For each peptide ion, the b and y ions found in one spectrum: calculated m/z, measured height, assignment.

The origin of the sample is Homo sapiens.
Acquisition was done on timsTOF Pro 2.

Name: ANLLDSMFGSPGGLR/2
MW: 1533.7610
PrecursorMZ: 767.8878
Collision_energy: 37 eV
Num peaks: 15
299.17 70 b3
345.22 60 y3
412.26 43 b4
499.30 61 y5
527.28 42 b5
586.33 37 y6
643.35 20 y7
745.35 25 b7
790.42 59 y8
921.46 19 y9
949.44 55 b9
1008.49 36 y10
1123.52 100 y11
1236.60 35 y12
1349.69 29 y13

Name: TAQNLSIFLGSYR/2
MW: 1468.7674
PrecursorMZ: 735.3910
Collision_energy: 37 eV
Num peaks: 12
301.15 76 b3
338.18 100 y2
415.19 77 b4
482.24 74 y4
528.28 50 b5
595.32 51 y5
615.31 30 b6
742.39 83 y6
855.47 48 y7
875.46 30 b8
942.50 70 y8
1055.59 70 y9

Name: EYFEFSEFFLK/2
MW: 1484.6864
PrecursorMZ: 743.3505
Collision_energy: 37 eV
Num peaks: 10
260.20 36 y2
293.11 37 b2
440.18 81 b3
554.33 34 y4
569.22 29 b4
683.38 38 y5
770.41 81 y6
917.48 100 y7
1046.52 54 y8
1193.59 42 y9

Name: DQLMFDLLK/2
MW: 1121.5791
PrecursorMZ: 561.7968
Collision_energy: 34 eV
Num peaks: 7
244.09 58 b2
357.18 46 b3
373.28 54 y3
488.31 69 y4
635.38 100 y5
766.42 59 y6
879.50 22 y7

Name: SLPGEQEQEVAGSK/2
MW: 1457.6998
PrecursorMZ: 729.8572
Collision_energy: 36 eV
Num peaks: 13
291.17 51 y3
362.20 73 y4
461.27 46 y5
484.24 60 b5
590.31 55 y6
612.30 49 b6
718.37 60 y7
847.42 99 y8
869.40 72 b8
975.47 76 y9
1104.52 9 y10
1161.54 100 y11
1258.59 22 y12

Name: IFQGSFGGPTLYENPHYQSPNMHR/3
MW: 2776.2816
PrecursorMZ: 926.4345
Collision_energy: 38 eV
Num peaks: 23
261.16 76 b2
312.18 74 y2
389.22 82 b3
446.24 47 b4
533.27 52 b5
654.31 39 y5
680.34 54 b6
737.36 26 b7
794.38 55 b8
836.87 56 y13(2+)
869.40 55 y7
992.46 57 y16(2+)
992.48 69 b10
1020.97 61 y17(2+)
1049.48 84 y18(2+)
1105.57 65 b11
1123.02 71 y19(2+)
1166.53 88 y20(2+)
1169.53 50 y9
1195.04 100 y21(2+)
1259.07 60 y22(2+)
1268.63 51 b12
1302.09 35 b23(2+)

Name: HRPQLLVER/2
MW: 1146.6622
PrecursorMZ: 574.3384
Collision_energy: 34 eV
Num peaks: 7
294.17 14 b2
519.28 99 b4
629.40 100 y5
632.36 23 b5
745.45 51 b6
844.52 50 b7
854.51 78 y7

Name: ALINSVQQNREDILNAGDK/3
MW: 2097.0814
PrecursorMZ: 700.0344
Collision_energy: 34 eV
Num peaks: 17
298.21 7 b3
390.20 8 y4
499.29 38 b5
504.24 100 y5
617.33 52 y6
622.82 54 y11(2+)
730.41 17 y7
741.39 23 b13(2+)
750.87 59 y13(2+)
800.41 42 y14(2+)
843.92 17 y15(2+)
845.44 55 y8
900.95 60 y16(2+)
918.98 57 b17(2+)
957.49 67 y17(2+)
974.48 38 y9
1372.68 20 y12

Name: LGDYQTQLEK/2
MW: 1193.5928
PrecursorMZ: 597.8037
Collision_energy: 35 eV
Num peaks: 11
286.14 44 b3
389.24 71 y3
449.20 9 b4
517.30 16 y4
618.35 100 y5
746.40 58 y6
806.37 9 b7
909.47 64 y7
919.45 29 b8
1024.49 44 y8
1081.52 37 y9

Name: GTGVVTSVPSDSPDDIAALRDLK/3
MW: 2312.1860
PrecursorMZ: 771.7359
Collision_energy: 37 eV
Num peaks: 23
260.20 56 y2
315.17 56 b4
414.23 42 b5
515.28 39 b6
531.32 45 y4
565.31 33 y10(2+)
602.31 28 b7
644.41 48 y5
701.38 8 b8
715.45 37 y6
786.48 49 y7
806.91 100 y15(2+)
856.45 65 y16(2+)
899.57 34 y8
899.96 44 y17(2+)
950.49 58 y18(2+)
1000.02 73 y19(2+)
1000.49 38 b11
1014.59 37 y9
1027.51 30 b21(2+)
1049.55 55 y20(2+)
1078.07 17 y21(2+)
1226.67 16 y11

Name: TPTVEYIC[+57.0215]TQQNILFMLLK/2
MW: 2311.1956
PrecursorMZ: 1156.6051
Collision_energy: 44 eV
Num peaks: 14
373.28 84 y3
504.32 100 y4
528.27 38 b5
651.39 72 y5
691.33 23 b6
764.47 12 y6
804.41 57 b7
964.44 50 b8
991.60 77 y8
1119.66 41 y9
1193.55 52 b10
1247.72 34 y10
1321.61 61 b11
1508.80 27 y12

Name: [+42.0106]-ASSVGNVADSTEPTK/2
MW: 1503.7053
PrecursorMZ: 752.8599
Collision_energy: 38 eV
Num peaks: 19
248.16 90 y2
288.12 47 b3
345.21 47 y3
387.19 80 b4
444.21 62 b5
474.26 15 y4
558.25 36 b6
575.30 22 y5
657.32 67 b7
662.34 60 y6
728.36 8 b8
777.36 69 y7
848.40 64 y8
930.42 20 b10
947.47 24 y9
1061.51 13 y10
1118.53 100 y11
1217.60 20 y12
1304.63 24 y13